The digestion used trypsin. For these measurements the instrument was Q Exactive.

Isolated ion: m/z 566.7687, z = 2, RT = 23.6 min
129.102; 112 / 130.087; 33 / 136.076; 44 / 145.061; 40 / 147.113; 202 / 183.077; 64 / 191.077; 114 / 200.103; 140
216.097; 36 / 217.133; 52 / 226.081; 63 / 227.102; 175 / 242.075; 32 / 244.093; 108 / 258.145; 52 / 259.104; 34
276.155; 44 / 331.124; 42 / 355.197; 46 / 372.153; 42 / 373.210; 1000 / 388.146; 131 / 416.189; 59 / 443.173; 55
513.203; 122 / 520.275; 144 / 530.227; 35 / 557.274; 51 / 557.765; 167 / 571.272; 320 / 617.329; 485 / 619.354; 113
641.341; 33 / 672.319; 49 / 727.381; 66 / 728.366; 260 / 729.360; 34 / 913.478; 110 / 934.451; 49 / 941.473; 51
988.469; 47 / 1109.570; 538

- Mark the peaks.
  147.11 y1, 276.16 y2, 373.21 y3, 520.28 y4, 617.33 y5, 988.47 y8, 145.06 b2, 259.10 b3, 388.15 b4, 129.10 y1-H2O, 130.09 y1-NH3, 258.15 y2-H2O, 355.20 y3-H2O, 727.38 y6-H2O, 728.37 y6-NH3, 242.08 b3-NH3, 557.77 parent-H2O²⁺, 216.10 int. NE-CO, 226.08 int. NE-H2O, 227.10 int. PE, 244.09 int. NE, 331.12 int. SNE, 372.15 int. NEQ

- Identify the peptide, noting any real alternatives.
  GSNEQPFPEK
Match confidence: secure, 99%

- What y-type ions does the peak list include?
  y1, y2, y3, y4, y5 and y8.

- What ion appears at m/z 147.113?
  At m/z 147.113 the ion is y1, which denotes the last residue (K), charge 1+.